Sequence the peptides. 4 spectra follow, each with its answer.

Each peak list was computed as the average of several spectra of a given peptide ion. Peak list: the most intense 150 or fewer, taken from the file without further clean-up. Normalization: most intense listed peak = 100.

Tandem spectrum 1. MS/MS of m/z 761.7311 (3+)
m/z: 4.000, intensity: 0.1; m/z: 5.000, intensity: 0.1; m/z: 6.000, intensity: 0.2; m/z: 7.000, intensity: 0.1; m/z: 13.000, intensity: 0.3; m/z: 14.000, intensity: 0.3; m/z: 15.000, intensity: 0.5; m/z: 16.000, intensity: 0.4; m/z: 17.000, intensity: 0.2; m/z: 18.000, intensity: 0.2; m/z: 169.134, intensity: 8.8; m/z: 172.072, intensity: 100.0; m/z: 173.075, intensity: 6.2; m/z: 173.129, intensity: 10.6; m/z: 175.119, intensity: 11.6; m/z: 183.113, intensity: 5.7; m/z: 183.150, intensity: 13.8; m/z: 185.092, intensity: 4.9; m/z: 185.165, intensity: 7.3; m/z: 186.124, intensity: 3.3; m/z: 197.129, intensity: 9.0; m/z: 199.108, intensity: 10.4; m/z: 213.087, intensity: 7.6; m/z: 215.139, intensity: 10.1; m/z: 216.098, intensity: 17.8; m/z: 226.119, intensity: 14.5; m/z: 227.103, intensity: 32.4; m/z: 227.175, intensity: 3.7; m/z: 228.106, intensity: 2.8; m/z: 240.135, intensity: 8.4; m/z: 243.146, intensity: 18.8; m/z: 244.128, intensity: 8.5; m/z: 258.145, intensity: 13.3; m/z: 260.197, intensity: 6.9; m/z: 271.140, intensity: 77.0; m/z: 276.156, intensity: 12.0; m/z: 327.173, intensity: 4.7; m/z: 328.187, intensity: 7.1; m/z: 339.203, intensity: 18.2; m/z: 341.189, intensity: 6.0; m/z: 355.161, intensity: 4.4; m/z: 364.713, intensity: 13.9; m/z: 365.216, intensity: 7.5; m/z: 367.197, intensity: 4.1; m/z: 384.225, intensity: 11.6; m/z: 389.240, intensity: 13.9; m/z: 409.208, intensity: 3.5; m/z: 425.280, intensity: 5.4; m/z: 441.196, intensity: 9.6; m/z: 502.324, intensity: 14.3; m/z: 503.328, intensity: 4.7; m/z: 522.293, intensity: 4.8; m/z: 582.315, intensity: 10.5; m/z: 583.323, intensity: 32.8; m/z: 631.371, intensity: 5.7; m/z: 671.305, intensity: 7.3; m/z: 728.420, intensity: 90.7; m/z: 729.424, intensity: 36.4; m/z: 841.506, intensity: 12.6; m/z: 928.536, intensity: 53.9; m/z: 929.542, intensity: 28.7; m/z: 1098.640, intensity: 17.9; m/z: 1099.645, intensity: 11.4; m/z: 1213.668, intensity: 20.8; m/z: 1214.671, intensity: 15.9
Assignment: GNVIDPLDM[Oxidation]VDGISLPELLEK, 99%
Peak annotations: 172.072 (b2) | 728.420 (y6) | 271.140 (b3) | 928.536 (y8) | 729.424 (y6 isotope) | 227.103 (internal-PE) | 929.542 (y8 isotope) | 1213.668 (y11) | 243.146 (a3) | 1098.640 (y10) | 1214.671 (y11 isotope) | 502.324 (y4) | 389.240 (y3) | 364.713 (y6++) | 258.145 (y2-H2O) | 841.506 (y7) | 276.156 (y2) | 384.225 (b4) | 1099.645 (y10 isotope) | 582.315 (internal-PELLE) | 199.108 (internal-PE-CO) | 441.196 (internal-DPLD) | 213.087 (internal-DP) | 365.216 (y6++ isotope) | 328.187 (internal-VID) | 173.075 (b2 isotope) | 631.371 (y5) | 185.092 (internal-DP-CO) | 503.328 (y4 isotope) | 367.197 (b4-NH3) | 227.175 (internal-LL) | 228.106 (internal-PE isotope)

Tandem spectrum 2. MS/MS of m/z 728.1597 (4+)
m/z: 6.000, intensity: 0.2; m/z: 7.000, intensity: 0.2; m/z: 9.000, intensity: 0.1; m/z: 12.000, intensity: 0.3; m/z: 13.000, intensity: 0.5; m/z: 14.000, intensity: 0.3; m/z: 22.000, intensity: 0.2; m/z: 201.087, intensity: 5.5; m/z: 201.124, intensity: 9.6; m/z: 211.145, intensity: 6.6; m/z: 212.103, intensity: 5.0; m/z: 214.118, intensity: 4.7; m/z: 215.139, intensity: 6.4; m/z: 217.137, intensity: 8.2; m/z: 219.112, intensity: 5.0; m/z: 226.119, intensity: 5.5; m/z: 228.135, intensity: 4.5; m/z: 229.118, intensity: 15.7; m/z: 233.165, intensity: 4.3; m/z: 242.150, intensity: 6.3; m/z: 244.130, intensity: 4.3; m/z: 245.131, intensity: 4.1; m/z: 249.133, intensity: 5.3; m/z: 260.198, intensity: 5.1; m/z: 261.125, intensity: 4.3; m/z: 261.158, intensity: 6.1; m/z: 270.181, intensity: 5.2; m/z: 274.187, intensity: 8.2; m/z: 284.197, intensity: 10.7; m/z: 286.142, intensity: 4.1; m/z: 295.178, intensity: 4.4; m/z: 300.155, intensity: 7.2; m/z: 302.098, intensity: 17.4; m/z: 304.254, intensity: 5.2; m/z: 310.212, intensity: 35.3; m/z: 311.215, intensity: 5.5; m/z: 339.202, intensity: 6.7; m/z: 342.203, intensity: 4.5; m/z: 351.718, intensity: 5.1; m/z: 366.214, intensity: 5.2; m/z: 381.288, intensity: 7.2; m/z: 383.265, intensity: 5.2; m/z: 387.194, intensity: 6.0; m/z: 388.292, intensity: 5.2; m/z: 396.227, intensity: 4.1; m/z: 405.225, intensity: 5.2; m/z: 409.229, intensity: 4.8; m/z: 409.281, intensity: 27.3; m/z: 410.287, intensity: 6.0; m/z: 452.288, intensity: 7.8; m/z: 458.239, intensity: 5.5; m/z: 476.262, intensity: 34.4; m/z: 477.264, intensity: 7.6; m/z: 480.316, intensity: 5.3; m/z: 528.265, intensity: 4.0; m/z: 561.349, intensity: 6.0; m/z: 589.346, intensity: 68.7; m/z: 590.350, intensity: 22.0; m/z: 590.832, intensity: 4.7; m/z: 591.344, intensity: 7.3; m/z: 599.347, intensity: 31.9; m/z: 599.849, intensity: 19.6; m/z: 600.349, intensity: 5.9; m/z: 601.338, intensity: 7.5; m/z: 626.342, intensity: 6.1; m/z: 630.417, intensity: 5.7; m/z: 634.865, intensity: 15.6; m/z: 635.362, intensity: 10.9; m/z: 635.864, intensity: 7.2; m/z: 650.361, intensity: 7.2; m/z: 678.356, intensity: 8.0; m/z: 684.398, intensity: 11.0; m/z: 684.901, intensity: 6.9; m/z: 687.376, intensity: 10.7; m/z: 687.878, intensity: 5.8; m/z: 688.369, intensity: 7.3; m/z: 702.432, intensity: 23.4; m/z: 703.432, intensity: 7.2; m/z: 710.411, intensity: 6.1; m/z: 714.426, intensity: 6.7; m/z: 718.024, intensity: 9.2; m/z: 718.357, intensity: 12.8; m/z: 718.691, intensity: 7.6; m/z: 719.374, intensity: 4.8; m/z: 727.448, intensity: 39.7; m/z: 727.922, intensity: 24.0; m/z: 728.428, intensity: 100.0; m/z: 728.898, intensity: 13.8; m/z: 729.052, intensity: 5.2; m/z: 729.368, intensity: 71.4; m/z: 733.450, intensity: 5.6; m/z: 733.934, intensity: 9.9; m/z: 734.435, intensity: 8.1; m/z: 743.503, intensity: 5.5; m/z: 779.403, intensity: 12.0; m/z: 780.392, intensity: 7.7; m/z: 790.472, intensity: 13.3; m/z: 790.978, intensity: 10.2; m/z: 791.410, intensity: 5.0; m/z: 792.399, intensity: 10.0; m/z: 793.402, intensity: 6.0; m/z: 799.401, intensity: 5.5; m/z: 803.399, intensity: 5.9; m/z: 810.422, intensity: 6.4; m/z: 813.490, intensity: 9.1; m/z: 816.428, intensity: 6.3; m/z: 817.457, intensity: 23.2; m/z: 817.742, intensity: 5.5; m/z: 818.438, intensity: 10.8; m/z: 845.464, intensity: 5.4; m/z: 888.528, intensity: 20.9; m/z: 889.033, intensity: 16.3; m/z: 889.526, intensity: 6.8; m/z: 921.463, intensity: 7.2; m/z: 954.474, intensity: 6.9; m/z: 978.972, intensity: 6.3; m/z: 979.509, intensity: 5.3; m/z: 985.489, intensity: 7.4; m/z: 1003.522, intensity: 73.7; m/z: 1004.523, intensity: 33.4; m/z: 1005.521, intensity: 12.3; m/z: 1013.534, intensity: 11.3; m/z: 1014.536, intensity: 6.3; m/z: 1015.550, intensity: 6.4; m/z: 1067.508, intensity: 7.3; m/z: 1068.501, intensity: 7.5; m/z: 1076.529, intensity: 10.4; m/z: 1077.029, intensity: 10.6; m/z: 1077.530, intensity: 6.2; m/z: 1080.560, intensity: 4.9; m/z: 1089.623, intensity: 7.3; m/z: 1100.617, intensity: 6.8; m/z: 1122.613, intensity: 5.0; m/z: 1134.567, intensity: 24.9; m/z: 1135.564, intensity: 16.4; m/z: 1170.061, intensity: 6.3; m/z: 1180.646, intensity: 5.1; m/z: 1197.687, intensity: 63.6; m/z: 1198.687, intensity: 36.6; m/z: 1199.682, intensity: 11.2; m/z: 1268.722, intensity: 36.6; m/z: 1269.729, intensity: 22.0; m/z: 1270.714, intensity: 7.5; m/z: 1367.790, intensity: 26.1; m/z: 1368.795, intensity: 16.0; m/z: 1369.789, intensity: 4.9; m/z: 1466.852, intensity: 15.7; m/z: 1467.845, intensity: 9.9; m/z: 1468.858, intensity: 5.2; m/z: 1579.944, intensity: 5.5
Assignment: HGPLALIDADMPVIVVAPNNELLEKLK, 99%
Peak annotations: 1003.522 (b10) | 589.346 (b6) | 1197.687 (y10) | 1268.722 (y11) | 1198.687 (y10 isotope) | 310.212 (internal-PVI) | 476.262 (b5) | 1004.523 (b10 isotope) | 599.347 (y10++) | 409.281 (internal-PVIV) | 1367.790 (y12) | 1134.567 (b11) | 702.432 (b7) | 817.457 (b8) | 1269.729 (y11 isotope) | 590.350 (b6 isotope) | 599.849 (y10++ isotope) | 302.098 (internal-DAD) | 1135.564 (b11 isotope) | 1368.795 (y12 isotope) | 229.118 (internal-ID) | 1466.852 (y13) | 634.865 (y11++) | 790.472 (y14++) | 1005.521 (b10 2nd isotope) | 1199.682 (y10 2nd isotope) | 684.398 (y12++) | 635.362 (y11++ isotope) | 790.978 (y14++ isotope) | 733.934 (y13++) | 1467.845 (y13 isotope) | 201.124 (internal-ID-CO) | 734.435 (y13++ isotope) | 477.264 (b5 isotope) | 1270.714 (y11 2nd isotope) | 591.344 (b6 2nd isotope) | 635.864 (y11++ 2nd isotope) | 300.155 (internal-IDA) | 703.432 (b7 isotope) | 684.901 (y12++ isotope) | 339.202 (internal-GPLA) | 211.145 (internal-PL) | 410.287 (internal-PVIV isotope) | 561.349 (a6) | 600.349 (y10++ 2nd isotope) | 630.417 (y5) | 311.215 (internal-PVI isotope) | 743.503 (y6) | 1579.944 (y14) | 388.292 (y3) | 270.181 (internal-VVA) | 383.265 (internal-IVVA) | 1468.858 (y13 2nd isotope) | 405.225 (b4) | 351.718 (b7++) | 260.198 (y2) | 1180.646 (y10-NH3) | 212.103 (internal-PN) | 1369.789 (y12 2nd isotope) | 409.229 (b8++) | 590.832 (y10-NH3++) | 342.203 (internal-LID) | 295.178 (b6++)

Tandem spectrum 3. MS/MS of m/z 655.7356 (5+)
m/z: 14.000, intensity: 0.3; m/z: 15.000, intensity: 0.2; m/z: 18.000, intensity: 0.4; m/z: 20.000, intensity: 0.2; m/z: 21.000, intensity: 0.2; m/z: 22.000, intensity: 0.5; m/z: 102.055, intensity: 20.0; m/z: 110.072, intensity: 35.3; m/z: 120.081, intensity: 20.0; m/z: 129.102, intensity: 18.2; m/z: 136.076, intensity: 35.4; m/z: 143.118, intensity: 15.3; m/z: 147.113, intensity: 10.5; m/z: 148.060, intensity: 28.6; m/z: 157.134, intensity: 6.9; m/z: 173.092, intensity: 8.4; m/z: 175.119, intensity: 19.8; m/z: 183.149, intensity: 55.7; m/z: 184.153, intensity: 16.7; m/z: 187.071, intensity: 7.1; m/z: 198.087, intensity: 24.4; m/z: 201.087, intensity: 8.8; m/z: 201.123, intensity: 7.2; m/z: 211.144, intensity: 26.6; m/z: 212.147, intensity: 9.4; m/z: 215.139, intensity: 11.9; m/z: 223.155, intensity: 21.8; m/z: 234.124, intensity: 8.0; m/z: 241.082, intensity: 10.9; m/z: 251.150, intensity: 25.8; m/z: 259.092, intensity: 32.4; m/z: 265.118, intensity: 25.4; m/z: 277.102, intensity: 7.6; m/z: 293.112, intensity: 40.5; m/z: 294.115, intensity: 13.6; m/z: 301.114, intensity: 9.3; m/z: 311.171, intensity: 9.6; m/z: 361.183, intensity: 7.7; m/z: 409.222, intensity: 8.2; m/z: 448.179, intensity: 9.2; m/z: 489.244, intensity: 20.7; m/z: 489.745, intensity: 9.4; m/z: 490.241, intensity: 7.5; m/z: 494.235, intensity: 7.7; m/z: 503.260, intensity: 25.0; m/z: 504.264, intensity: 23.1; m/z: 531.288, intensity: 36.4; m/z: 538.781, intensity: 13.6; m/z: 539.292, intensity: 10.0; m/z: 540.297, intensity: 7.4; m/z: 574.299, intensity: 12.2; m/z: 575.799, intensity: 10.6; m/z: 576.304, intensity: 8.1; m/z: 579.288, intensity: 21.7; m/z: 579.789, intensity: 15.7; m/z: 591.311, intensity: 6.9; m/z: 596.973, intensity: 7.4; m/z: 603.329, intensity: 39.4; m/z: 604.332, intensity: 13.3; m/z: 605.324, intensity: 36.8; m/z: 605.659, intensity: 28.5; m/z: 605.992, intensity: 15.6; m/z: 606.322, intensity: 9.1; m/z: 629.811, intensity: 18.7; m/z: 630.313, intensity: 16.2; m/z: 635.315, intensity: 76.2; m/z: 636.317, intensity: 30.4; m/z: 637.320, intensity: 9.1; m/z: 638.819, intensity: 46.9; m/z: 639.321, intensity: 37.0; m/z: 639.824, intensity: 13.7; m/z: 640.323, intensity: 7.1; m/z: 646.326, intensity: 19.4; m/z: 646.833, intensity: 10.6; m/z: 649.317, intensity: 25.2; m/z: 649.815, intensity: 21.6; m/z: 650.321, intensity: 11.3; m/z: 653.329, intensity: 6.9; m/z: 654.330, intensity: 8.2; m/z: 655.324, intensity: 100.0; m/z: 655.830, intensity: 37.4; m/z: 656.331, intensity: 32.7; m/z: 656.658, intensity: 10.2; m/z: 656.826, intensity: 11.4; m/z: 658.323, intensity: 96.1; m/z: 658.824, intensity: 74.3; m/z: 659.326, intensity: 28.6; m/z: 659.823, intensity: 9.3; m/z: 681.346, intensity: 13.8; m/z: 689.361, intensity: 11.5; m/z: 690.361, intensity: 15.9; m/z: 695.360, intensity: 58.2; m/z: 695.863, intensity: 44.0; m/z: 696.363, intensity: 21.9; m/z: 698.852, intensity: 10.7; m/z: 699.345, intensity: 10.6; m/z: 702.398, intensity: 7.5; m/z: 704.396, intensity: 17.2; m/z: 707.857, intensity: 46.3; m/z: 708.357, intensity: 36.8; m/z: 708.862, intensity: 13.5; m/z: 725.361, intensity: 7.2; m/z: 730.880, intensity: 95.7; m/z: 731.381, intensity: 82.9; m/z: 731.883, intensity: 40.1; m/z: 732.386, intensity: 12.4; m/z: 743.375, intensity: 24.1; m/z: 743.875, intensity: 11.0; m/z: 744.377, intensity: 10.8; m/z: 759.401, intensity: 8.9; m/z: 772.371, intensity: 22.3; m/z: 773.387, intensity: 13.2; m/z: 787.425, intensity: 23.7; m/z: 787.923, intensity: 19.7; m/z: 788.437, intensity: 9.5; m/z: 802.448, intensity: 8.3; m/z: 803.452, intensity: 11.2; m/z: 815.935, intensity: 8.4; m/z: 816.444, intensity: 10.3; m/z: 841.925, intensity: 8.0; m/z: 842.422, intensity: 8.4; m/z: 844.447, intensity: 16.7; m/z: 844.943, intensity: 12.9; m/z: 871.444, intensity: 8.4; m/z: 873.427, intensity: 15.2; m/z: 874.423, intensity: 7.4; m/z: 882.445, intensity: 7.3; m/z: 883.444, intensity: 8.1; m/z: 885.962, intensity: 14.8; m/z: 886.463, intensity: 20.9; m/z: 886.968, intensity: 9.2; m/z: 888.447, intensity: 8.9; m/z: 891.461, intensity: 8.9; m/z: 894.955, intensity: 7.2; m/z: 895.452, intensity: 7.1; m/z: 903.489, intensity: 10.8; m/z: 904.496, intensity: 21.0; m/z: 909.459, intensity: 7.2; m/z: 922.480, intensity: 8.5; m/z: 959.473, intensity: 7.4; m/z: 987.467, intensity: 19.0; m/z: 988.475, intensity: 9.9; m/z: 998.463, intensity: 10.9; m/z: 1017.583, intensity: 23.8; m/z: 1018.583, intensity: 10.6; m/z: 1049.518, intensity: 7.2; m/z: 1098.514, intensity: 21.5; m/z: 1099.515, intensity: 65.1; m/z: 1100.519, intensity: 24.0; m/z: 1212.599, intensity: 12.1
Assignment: HIEYSLPHVAELALGGTAVGTGLN[Deamidated]THPEYAR, 99%
Peak annotations: 730.880 (b13++) | 731.381 (b13++ isotope) | 635.315 (y5) | 695.360 (b12++) | 638.819 (b11++) | 695.863 (b12++ isotope) | 731.883 (b13++ 2nd isotope) | 639.321 (b11++ isotope) | 136.076 (immonium Y) | 110.072 (immonium H) | 636.317 (y5 isotope) | 251.150 (b2) | 743.375 (b6) | 787.425 (b14++) | 772.371 (y6) | 696.363 (b12++ 2nd isotope) | 223.155 (a2) | 886.463 (b17-H2O++ isotope) | 489.244 (b8++) | 102.055 (immonium E) | 175.119 (y1) | 787.923 (b14++ isotope) | 629.811 (b11-H2O++) | 844.447 (b16++) | 630.313 (b11-H2O++ isotope) | 873.427 (y7) | 885.962 (b17-H2O++) | 639.824 (b11++ 2nd isotope) | 538.781 (b9++) | 773.387 (y6 isotope) | 844.943 (b16++ isotope) | 732.386 (b13++ 3rd isotope) | 574.299 (b10++) | 744.377 (b6 isotope) | 699.345 (y13-H2O++) | 816.444 (b15++ isotope) | 539.292 (b9++ isotope) | 788.437 (b14++ 2nd isotope) | 489.745 (b8++ isotope) | 886.968 (b17-H2O++ 2nd isotope) | 637.320 (y5 2nd isotope) | 815.935 (b15++) | 409.222 (y3) | 490.241 (b8++ 2nd isotope) | 959.473 (b8-H2O) | 596.973 (b17+++) | 874.423 (y7 isotope) | 882.445 (y26+++) | 894.955 (b17++) | 895.452 (b17++ isotope) | 640.323 (b11++ 3rd isotope)

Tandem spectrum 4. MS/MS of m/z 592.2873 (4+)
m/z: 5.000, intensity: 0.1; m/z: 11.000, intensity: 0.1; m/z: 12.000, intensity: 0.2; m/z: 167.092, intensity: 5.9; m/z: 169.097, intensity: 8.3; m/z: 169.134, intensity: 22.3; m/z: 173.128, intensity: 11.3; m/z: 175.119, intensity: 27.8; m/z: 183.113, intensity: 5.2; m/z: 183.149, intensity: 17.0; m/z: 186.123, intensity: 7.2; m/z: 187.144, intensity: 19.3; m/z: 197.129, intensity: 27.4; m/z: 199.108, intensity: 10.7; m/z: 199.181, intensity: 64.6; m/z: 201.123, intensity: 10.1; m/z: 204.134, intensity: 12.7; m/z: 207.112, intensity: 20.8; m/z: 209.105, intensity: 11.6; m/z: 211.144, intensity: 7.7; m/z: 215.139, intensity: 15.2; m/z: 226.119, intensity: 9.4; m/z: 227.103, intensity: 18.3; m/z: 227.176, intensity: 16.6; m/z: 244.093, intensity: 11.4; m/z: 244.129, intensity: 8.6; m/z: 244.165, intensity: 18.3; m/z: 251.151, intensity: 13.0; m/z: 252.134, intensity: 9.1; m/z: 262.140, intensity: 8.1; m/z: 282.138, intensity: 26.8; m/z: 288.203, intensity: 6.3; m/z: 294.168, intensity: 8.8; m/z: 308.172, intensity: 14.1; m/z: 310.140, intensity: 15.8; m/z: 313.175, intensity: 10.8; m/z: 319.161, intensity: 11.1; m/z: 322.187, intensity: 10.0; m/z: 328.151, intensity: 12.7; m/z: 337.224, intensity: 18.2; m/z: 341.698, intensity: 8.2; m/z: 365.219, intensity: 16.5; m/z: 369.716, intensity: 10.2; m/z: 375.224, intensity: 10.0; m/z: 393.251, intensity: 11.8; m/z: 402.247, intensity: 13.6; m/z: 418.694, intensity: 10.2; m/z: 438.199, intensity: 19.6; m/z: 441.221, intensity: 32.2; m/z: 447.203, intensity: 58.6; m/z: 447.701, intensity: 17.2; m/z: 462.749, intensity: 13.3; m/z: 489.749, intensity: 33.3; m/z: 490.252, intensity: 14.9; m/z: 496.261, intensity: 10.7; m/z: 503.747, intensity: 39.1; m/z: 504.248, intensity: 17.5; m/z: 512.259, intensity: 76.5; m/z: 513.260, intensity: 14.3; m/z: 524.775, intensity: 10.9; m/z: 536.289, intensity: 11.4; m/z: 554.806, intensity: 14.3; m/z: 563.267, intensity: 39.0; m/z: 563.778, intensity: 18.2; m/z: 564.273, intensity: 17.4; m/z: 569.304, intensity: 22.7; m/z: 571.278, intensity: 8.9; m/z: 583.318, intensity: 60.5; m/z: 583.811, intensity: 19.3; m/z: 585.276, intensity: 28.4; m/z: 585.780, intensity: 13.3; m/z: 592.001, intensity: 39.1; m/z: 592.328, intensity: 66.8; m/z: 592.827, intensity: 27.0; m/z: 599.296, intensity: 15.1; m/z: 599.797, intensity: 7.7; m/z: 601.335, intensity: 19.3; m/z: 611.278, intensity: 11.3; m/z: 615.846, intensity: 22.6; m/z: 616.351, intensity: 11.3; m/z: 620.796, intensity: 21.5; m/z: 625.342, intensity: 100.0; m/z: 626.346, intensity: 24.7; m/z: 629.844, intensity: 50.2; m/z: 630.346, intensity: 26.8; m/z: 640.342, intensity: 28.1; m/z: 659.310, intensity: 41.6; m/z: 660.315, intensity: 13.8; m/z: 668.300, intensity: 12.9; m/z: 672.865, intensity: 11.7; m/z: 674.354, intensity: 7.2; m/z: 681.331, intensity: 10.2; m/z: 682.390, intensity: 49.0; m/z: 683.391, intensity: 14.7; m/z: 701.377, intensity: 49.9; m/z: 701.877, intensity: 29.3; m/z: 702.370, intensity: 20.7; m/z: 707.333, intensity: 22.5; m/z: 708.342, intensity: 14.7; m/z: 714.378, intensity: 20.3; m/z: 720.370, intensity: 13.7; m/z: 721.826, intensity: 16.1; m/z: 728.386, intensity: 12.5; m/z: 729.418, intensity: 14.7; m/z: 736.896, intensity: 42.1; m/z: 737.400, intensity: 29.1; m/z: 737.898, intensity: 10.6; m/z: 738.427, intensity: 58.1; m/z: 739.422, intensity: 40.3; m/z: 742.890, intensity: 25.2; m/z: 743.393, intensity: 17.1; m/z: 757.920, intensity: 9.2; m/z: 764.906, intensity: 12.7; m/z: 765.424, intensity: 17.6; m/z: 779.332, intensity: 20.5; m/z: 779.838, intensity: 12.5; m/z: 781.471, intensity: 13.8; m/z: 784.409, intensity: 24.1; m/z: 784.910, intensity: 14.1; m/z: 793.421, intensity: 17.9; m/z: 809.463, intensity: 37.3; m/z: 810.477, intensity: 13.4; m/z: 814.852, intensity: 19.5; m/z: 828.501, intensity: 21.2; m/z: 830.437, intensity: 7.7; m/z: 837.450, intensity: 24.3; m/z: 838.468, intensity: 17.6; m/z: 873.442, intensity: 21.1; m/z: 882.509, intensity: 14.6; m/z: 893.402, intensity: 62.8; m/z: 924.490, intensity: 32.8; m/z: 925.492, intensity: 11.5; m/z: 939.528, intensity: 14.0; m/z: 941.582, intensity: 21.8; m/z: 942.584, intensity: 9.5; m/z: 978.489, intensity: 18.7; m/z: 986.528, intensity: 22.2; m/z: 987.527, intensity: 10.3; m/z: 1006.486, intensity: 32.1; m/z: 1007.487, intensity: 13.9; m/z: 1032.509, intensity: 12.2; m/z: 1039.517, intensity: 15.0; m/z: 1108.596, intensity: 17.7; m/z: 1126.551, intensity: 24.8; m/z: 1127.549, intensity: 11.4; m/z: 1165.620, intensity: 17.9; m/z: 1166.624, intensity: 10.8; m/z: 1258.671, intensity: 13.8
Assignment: HRGPDWSGIYASDN[Deamidated]AILAHER, 99%
Peak annotations: 625.342 (y5) | 512.259 (y4) | 893.402 (b8) | 447.203 (b8++) | 738.427 (y6) | 739.422 (y6 isotope) | 503.747 (b9++) | 563.267 (b5) | 809.463 (y7) | 924.490 (y8) | 441.221 (y3) | 1006.486 (b9) | 585.276 (b10++) | 175.119 (y1) | 282.138 (b5++) | 1126.551 (y10) | 626.346 (y5 isotope) | 620.796 (b11++) | 438.199 (b8-H2O++) | 814.852 (b15++) | 978.489 (a9) | 563.778 (y10++) | 504.248 (b9++ isotope) | 564.273 (y10++ isotope) | 447.701 (b8++ isotope) | 721.826 (b13++) | 599.296 (y11++) | 1039.517 (y9) | 513.260 (y4 isotope) | 1007.487 (b9 isotope) | 810.477 (y7 isotope) | 462.749 (y8++) | 585.780 (b10++ isotope) | 925.492 (y8 isotope) | 1127.549 (y10 isotope) | 313.175 (y5++) | 369.716 (y6++) | 418.694 (b7++) | 322.187 (internal-LAH) | 294.168 (b2) | 599.797 (y11++ isotope) | 167.092 (b3-H2O++)

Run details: The sample is from Escherichia coli. Fragmentation was done with HCD.